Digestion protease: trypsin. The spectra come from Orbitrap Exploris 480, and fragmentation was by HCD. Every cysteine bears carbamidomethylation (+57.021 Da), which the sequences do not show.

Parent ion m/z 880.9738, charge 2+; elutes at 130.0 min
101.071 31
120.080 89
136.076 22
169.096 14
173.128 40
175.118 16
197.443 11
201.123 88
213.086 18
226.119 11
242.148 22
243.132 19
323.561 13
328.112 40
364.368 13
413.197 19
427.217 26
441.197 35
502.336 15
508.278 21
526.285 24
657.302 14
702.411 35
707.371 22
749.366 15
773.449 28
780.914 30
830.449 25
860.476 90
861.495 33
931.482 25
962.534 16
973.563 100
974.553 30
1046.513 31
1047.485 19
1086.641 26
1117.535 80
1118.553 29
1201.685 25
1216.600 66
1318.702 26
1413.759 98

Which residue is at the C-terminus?
Arginine (R).

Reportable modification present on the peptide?
No, nothing to report.

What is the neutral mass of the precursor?
It comes to 1759.933 Da, via (m/z − 1.00728) × 2.

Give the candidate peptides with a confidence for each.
{"SLFPDDILSTAEAIIR": "near certain"}

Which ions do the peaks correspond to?
y9+ at 973.563, y13+ at 1413.759, y8+ at 860.476, immonium F at 120.080, b2+ at 201.123, int(PDD) at 328.112, a2+ at 173.128, int(PDDI) at 441.197, y14++ at 780.914, y7+ at 773.449, y10+ at 1086.641, y11+ at 1201.685, y13++ at 707.371, int(PD) at 213.086, y1+ at 175.118